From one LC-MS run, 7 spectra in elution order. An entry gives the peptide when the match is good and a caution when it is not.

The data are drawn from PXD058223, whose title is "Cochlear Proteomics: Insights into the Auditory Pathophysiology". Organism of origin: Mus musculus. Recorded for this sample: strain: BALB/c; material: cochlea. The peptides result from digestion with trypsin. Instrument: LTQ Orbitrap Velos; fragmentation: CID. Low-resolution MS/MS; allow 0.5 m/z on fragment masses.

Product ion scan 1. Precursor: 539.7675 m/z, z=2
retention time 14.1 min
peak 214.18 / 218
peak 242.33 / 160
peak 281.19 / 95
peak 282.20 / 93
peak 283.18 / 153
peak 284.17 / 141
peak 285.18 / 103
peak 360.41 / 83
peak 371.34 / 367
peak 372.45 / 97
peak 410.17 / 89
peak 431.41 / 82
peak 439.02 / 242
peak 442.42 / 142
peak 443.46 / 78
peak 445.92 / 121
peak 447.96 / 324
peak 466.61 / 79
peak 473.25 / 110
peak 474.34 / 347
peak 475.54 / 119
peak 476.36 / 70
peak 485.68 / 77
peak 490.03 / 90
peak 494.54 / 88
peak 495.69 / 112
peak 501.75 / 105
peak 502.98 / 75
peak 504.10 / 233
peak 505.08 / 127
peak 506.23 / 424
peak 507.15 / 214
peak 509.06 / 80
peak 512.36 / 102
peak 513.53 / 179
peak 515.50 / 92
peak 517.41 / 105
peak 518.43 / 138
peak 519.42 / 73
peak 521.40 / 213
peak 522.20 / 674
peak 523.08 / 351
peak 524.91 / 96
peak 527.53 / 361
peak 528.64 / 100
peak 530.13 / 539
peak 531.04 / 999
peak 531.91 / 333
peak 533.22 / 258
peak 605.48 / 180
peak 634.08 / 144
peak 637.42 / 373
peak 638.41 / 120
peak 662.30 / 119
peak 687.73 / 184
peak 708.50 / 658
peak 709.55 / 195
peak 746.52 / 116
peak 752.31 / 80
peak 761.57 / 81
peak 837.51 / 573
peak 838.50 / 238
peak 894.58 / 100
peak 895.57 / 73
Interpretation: [+57.0215]-AIEAYNQGR, 65%; other, 35%
Marked peaks: y(3) (360.41); y(4) (474.34); y(5) (637.42); y(6) (708.50); y(7) (837.51); b(2) (242.33); b(3) (371.34); b(4) (442.42); b(5) (605.48); a(2) or y(2)-H2O (214.18); prec-H2O^2 (531.04); b(3) isotope (372.45); y(5) isotope (638.41); y(6) isotope (709.55); y(7) isotope (838.50)

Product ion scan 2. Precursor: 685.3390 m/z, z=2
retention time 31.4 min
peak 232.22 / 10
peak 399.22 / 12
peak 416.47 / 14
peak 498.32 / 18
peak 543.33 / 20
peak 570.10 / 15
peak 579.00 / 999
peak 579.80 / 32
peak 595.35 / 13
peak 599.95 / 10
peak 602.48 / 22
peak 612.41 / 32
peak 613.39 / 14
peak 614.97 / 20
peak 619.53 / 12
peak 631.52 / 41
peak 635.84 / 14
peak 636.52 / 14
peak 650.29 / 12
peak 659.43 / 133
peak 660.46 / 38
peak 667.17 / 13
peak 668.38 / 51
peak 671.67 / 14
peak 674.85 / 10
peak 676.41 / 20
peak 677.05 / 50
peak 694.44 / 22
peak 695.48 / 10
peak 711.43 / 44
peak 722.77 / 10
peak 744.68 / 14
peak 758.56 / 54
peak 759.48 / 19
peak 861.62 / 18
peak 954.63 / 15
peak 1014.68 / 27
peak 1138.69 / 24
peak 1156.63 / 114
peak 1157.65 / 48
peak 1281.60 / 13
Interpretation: VNPDE[+57.0215]VGGEALGR, 40%; VNPD[+57.0215]EVGGEALGR, 35%; other, 25%
Too few site-determining ions to place the modification firmly.
Marked peaks (first sequence): y(2) (232.22); y(6) (602.48); y(7) (659.43); y(8) (758.56); y(11) (1156.63); y(11)^2 (579.00); b(5) (612.41); b(6) (711.43); b(6)-NH3 (694.44); b(5) isotope (613.39); y(7) isotope (660.46); b(6)-NH3 isotope (695.48); y(8) isotope (759.48); y(11) isotope (1157.65)

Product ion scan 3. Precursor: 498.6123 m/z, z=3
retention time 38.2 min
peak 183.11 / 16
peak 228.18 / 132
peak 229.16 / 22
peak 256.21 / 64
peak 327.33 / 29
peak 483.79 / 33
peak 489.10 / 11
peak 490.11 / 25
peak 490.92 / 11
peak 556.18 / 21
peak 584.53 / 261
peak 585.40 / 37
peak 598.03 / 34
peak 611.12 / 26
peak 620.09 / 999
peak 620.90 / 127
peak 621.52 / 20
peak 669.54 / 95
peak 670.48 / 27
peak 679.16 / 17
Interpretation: [+57.0215]-VVAGVATALAHKYH, 35%; other, 65%
Marked peaks: y(10)^2 (556.18); y(12)^2 (620.09); y(13)^2 (669.54); b(2) (256.21); b(3) (327.33); y(12)-H2O^2 (611.12); a(2) (228.18); y(4) or y(11)^2 (584.53)

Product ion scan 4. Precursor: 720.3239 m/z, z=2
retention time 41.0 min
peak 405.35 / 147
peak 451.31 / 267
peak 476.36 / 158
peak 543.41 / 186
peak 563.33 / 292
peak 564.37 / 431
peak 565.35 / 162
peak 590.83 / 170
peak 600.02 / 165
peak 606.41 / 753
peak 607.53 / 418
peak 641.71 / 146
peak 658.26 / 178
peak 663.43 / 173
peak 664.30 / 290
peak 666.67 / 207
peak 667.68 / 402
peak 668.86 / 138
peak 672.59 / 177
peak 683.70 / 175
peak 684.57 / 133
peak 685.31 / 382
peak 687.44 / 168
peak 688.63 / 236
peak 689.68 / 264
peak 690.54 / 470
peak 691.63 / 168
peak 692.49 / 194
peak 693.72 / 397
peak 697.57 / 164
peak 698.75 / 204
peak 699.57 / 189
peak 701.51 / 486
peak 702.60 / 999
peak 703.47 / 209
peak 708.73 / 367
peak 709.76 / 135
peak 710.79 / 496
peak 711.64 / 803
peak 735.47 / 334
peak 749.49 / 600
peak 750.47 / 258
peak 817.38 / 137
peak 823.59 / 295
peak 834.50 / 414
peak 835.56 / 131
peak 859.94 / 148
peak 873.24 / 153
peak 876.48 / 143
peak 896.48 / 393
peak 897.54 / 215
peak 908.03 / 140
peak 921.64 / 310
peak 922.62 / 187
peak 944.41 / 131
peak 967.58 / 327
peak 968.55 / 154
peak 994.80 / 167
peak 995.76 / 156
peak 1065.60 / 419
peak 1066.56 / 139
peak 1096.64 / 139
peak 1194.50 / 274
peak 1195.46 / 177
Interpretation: [+57.0215]-TSEGSWEPFASGK, 70%; TSE[+57.0215]GSWEPFASGK, 10%; other, 20%
Too few site-determining ions to place the modification firmly.
Marked peaks (first sequence): y(6) (606.41); y(7) (735.47); y(8) (921.64); y(10) (1065.60); y(11) (1194.50); b(7) (834.50); b(6)-H2O (687.44); prec-H2O^2 (711.64); b(7) isotope (835.56); y(8) isotope (922.62); y(10) isotope (1066.56); y(11) isotope (1195.46)

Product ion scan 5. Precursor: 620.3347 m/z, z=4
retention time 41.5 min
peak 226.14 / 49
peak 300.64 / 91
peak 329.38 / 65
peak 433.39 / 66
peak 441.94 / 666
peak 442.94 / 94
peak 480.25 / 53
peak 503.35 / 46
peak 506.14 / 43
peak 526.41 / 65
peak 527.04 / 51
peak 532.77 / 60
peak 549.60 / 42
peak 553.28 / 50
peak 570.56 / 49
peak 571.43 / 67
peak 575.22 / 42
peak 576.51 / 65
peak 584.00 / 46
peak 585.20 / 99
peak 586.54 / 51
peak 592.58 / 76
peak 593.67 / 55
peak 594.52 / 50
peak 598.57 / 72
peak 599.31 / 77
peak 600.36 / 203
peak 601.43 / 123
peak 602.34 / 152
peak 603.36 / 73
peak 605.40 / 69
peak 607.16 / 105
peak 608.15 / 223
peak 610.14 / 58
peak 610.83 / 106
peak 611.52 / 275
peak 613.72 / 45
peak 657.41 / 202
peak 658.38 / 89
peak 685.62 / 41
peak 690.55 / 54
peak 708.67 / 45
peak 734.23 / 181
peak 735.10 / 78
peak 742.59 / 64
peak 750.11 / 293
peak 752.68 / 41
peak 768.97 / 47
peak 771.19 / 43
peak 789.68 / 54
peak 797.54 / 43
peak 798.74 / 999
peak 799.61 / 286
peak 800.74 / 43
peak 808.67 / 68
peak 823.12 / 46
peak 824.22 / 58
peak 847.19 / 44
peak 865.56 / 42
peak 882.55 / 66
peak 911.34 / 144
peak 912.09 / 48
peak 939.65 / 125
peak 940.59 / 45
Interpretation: LKLPTLGTGSRGEGVEPQGPEAQR as its M+1 isotope, 90%
Theoretical neutral mass: 2476.3034 Da
Matched intensity: 32%
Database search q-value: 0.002
Taxon: Mus musculus
Marked peaks: y(4) (503.35); y(5) (600.36); y(5)^2 (300.64); y(6) (657.41); y(8) (882.55); b(5) (553.28); b(15)^2 (734.23); b(18)^2 (911.34); b(19)^2 (939.65); b(16)^2 or y(15)^2 (798.74); y(6) isotope (658.38)

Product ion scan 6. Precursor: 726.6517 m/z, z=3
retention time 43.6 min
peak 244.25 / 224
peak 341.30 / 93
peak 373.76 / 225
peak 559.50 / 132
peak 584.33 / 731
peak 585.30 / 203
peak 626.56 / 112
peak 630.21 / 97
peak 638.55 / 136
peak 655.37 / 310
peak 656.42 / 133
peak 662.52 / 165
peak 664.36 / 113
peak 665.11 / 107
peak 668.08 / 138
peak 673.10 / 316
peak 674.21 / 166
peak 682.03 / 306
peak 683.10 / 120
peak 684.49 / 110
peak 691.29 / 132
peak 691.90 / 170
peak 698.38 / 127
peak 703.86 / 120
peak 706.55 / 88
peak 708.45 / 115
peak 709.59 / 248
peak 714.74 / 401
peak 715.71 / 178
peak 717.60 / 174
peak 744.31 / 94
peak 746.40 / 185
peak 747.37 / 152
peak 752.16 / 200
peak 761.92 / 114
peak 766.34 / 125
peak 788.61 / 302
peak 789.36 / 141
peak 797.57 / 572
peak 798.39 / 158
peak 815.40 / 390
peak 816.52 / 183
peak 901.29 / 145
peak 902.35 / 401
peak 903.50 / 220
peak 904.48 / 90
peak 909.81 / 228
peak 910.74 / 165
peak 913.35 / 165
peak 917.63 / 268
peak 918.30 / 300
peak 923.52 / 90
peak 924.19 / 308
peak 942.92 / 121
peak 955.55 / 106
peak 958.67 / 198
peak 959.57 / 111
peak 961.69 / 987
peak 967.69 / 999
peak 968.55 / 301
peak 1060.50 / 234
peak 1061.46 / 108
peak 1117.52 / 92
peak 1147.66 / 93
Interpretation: SC[+57.0215]KFNEFFSQSC[+57.0215]APGADPK as its M+1 isotope, 90%
Theoretical neutral mass: 2175.9354 Da
Matched intensity: 43%
Taxon: Mus musculus
Marked peaks: y(2) (244.25); y(6) (584.33); y(7) (655.37); y(8) (815.40); y(9) (902.35); y(11) (1117.52); y(11)^2 (559.50); y(13)^2 (706.55); b(6) (766.34); b(7) (913.35); b(8) (1060.50); b(10)^2 (638.55); b(11)^2 (682.03); b(13)^2 (797.57); b(16)^2 (909.81); b(17)^2 (967.69); b(12)^2 or y(14)-H2O^2 (761.92); y(6) isotope (585.30); y(7) isotope (656.42); y(8) isotope (816.52); y(9) isotope (903.50); b(8) isotope (1061.46)

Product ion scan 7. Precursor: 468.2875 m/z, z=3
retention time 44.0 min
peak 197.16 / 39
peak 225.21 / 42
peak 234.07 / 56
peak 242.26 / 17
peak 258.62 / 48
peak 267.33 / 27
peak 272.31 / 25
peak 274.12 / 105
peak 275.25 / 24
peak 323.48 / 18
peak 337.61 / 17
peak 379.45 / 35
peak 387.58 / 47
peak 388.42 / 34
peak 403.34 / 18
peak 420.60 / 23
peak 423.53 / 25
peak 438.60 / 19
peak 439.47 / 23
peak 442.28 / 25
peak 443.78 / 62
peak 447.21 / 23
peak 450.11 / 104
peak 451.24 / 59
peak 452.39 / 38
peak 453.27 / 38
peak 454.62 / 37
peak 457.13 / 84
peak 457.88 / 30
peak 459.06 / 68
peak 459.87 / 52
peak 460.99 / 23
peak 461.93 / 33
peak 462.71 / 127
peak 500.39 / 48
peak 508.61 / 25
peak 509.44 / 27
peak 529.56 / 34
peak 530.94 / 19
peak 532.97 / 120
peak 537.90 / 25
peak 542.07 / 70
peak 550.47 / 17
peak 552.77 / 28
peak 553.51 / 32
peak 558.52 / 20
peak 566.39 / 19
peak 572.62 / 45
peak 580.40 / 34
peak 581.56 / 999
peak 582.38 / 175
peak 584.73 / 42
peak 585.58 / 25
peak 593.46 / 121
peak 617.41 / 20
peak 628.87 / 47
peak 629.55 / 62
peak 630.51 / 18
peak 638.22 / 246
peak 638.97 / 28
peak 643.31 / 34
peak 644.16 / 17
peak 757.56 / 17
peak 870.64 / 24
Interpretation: KLPH[+57.0215]LQELVLR, 70%; other, 30%
Marked peaks: y(4) (500.39); y(7) (870.64); y(8)^2 (532.97); y(9)^2 (581.56); y(10)^2 (638.22); b(9)^2 (558.52); prec-H2O^3 (462.71)